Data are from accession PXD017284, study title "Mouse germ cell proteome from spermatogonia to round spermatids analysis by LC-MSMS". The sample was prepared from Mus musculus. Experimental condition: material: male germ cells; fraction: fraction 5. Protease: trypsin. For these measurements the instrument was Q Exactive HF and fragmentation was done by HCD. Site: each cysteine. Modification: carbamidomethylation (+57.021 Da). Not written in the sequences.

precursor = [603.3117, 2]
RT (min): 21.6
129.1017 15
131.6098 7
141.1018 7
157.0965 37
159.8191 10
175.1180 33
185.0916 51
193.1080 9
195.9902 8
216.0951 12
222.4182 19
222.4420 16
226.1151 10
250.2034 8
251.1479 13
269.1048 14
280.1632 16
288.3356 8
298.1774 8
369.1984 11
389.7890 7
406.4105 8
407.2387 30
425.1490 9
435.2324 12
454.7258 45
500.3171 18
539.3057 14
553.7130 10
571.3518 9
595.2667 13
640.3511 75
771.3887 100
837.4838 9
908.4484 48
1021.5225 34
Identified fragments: 175.1180 (y1 +R); 369.1984 (y3 +HG); 539.3057 (y5 +AV); 640.3511 (y6 +T); 771.3887 (y7 +M); 908.4484 (y8 +H); 454.7258 (y8²⁺); 1021.5225 (y9 +L); 185.0916 (b2 +SP); 298.1774 (b3 +L); 435.2324 (b4 +H); 280.1632 (b3-H2O); 157.0965 (a2); 407.2387 (a4); 251.1479 (int. LH); 269.1048 (int. HM)
Call: SPLHMTAVHGR (prob. 99%)
Mods: none; Chemical formula: C51H84N18O14S; Monoisotopic mass: 1204.6135 Da; Mass error: -3.9 ppm; Share of listed intensity explained: 72%; Bonds covered: 7 of 10; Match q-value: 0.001; From protein: Serine/threonine-protein phosphatase 6 regulatory ankyrin repeat subunit B (Ankrd44, B2RXR6); Protein positions: 308-318